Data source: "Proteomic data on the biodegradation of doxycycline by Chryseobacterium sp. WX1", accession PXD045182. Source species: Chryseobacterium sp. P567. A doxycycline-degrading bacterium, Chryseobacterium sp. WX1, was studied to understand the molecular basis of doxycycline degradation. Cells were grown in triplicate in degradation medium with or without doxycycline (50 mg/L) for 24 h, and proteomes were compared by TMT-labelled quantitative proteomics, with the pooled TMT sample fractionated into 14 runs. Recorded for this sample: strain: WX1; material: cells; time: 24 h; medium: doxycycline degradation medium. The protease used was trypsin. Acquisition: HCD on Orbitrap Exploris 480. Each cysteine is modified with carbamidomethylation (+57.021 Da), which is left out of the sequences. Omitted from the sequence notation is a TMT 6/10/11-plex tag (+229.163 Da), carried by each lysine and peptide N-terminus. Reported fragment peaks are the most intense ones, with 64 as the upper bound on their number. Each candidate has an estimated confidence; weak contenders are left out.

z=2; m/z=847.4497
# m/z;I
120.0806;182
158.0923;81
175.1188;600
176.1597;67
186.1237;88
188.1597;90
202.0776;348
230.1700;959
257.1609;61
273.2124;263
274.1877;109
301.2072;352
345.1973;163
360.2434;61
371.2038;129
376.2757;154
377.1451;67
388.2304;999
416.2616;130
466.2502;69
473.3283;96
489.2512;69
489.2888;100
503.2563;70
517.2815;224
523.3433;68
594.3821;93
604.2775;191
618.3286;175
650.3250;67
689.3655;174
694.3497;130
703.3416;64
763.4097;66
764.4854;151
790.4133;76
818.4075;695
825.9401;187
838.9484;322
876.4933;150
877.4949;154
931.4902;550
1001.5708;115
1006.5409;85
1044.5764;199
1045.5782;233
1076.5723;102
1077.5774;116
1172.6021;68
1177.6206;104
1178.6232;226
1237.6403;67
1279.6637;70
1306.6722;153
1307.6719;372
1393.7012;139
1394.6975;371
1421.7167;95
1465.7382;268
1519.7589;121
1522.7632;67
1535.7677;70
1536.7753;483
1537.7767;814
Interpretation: ASETAELIFDNVR (0.99)
Mods: only the fixed ones; Chemical formula: C71[13C]4H121N18[15N]O25; Monoisotopic mass: 1692.8886 Da; Mass error: -2.2 ppm; Matched intensity: 56%; Bond coverage: 11 of 12; Neutral mass: 1692.885 Da; Order taken from the database: S2-E3
Annotation: 175.1188 = y1 +R, 274.1877 = y2 +V, 388.2304 = y3 +N, 503.2563 = y4 +D, 650.3250 = y5 +F, 763.4097 = y6 +I, 876.4933 = y7 +L, 1076.5723 = y9 +AE, 1177.6206 = y10 +T, 1393.7012 = y12 +SE, 301.2072 = b1 +A, 517.2815 = b3 +SE, 618.3286 = b4 +T, 689.3655 = b5 +A, 818.4075 = b6 +E, 931.4902 = b7 +L, 1044.5764 = b8 +I, 1306.6722 = b10 +FD, 158.0923 = y1-NH3, 257.1609 = y2-NH3, 371.2038 = y3-NH3, 273.2124 = a1, 360.2434 = a2, 489.2888 = a3, 790.4133 = a6, 377.1451 = internal-FDN, 120.0806 = imm F, 230.1700 = cleaved tag, 877.4949 = y7 iso1, 1045.5782 = b8 iso1, 1077.5774 = y9 iso1